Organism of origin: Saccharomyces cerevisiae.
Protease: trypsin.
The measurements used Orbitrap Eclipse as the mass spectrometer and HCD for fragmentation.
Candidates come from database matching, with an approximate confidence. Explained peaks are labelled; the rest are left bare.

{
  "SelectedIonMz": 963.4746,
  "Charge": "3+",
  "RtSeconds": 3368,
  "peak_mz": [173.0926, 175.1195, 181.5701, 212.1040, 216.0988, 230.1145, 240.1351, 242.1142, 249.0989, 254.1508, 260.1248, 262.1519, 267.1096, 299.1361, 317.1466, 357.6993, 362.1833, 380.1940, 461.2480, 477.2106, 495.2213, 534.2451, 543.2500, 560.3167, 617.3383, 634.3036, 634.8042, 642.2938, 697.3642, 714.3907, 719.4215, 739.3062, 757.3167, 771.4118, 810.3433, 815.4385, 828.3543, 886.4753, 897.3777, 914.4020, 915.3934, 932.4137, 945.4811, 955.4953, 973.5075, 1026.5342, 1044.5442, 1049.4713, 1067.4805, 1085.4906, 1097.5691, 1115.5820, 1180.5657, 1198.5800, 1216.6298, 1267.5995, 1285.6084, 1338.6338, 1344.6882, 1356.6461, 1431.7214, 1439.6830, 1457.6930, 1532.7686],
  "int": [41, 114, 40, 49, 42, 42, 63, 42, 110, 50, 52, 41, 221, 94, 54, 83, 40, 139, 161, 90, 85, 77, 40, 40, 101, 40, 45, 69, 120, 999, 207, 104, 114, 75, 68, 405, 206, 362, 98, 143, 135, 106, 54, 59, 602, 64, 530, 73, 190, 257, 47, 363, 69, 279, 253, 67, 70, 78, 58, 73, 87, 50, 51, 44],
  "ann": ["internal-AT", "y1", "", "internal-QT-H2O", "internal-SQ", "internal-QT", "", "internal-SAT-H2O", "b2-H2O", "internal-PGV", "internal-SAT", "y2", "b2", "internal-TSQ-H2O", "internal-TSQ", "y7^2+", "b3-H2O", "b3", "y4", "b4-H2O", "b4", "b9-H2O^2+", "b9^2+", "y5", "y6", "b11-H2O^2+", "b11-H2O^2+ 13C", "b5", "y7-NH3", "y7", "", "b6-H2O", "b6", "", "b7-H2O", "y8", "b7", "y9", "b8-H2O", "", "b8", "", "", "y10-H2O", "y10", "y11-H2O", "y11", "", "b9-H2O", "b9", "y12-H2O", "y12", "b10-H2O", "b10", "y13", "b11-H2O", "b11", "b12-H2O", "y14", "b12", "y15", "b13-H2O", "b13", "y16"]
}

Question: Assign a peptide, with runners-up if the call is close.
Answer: EHLDFDASK[Acetyl]LSATSQTAASATPGVAQSR
How sure: confident, 99%
Could also be: nothing close

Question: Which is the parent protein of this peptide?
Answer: ADP-ribosylation factor GTPase-activating protein GCS1 (GCS1, P35197), residues 131 to 158.

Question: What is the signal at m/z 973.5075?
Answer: The m/z 973.5075 peak is y10, meaning the last 10 residues (SATPGVAQSR), charge 1+.